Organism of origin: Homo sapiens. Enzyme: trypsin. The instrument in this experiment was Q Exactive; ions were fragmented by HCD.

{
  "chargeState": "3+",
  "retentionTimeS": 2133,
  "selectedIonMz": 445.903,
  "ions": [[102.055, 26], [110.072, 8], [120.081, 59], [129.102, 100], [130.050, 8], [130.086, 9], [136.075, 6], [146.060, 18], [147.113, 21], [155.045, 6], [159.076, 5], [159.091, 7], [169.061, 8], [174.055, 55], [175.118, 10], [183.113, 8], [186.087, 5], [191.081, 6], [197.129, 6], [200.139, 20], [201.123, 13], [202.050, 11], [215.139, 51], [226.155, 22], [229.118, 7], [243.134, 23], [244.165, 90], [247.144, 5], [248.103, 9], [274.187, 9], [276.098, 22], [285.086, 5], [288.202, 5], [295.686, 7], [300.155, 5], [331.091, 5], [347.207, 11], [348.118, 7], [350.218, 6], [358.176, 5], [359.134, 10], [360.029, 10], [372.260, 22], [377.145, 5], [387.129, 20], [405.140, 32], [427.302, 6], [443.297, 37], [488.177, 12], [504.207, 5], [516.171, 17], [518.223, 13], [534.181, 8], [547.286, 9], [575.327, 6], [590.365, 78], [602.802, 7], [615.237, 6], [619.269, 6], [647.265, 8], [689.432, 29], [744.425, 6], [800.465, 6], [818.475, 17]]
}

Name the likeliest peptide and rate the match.
LEGW[+31.9898]EVFAKPK
Certainty: probable

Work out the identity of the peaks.
- y1 +K, 147.113
- y2 +P, 244.165
- y3 +K, 372.260
- y4 +A, 443.297
- y5 +F, 590.365
- y5++, 295.686
- y6 +V, 689.432
- y7 +E, 818.475
- y9++ +GW[+31.9898], 547.286
- b2 +LE, 243.134
- b3 +G, 300.155
- b4 +W[+31.9898], 518.223
- b5 +E, 647.265
- y1-H2O, 129.102
- y1-NH3, 130.086
- y2-H2O, 226.155
- y7-H2O, 800.465
- y10-H2O++, 602.802
- a2, 215.139
- a5, 619.269
- int. AK, 200.139
- int. EV-CO, 201.123
- int. EV, 229.118
- int. VF, 247.144
- int. GW[+31.9898]-CO, 248.103
- int. GW[+31.9898], 276.098
- int. FAK, 347.207
- int. W[+31.9898]E, 348.118
- int. EGW[+31.9898]-H2O, 387.129
- int. EGW[+31.9898], 405.140
- int. GW[+31.9898]EV, 504.207
- int. EGW[+31.9898]E, 534.181
- E immonium, 102.055
- F immonium, 120.081
- W immonium, 159.091

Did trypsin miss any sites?
No.

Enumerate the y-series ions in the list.
y1, y2, y3, y4, y5, y6, y7 and y9.